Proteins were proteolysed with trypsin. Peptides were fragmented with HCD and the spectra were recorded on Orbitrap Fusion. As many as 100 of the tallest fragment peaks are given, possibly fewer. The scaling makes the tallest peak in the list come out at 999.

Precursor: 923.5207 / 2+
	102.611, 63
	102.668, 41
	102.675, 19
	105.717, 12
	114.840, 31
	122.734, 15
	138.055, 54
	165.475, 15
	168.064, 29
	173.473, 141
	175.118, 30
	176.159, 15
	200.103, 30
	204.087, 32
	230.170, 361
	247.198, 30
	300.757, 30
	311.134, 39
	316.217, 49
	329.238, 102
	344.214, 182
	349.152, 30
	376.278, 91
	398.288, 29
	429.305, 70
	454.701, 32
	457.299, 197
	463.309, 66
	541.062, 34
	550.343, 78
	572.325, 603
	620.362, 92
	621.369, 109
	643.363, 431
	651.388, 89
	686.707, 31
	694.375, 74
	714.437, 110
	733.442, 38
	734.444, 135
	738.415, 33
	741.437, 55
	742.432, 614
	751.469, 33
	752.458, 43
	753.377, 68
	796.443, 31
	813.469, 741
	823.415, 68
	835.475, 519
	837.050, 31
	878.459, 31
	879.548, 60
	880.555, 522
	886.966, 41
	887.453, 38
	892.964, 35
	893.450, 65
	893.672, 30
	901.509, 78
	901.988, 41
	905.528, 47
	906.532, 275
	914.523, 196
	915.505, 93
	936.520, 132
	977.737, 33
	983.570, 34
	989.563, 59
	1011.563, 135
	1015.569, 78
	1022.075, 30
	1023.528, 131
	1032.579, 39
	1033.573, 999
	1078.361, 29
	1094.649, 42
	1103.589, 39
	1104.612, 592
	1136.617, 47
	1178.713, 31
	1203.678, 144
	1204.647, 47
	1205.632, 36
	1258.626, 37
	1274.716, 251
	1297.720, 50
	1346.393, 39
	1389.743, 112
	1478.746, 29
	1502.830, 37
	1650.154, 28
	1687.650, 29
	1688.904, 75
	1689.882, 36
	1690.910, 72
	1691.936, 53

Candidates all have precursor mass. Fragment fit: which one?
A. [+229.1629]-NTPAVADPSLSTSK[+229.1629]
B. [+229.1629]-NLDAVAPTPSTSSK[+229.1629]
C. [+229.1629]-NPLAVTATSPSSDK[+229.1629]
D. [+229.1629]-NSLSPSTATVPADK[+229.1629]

Answer B: [+229.1629]-NLDAVAPTPSTSSK[+229.1629]. Match counts for b and y ions: 5 for A, 20 for B, 3 for C and 3 for D.

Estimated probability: 99%
Matched peaks: tag ion at 230.170 | a1 at 316.217 | b1 at 344.214 | y1 at 376.278 | a2 at 429.305 | b2 at 457.299 | y2 at 463.309 | y3 at 550.343 | b3 at 572.325 | b4 at 643.363 | y4 at 651.388 | a5 at 714.437 | y5 at 738.415 | b5 at 742.432 | b6-NH3 at 796.443 | b6 at 813.469 | y6 at 835.475 | parent-H2O++ at 914.523 | y7 at 936.520 | a8 at 983.570 | b8 at 1011.563 | y8-H2O at 1015.569 | y8 at 1033.573 | y9 at 1104.612 | y10 at 1203.678 | y11 at 1274.716 | y12 at 1389.743 | y13 at 1502.830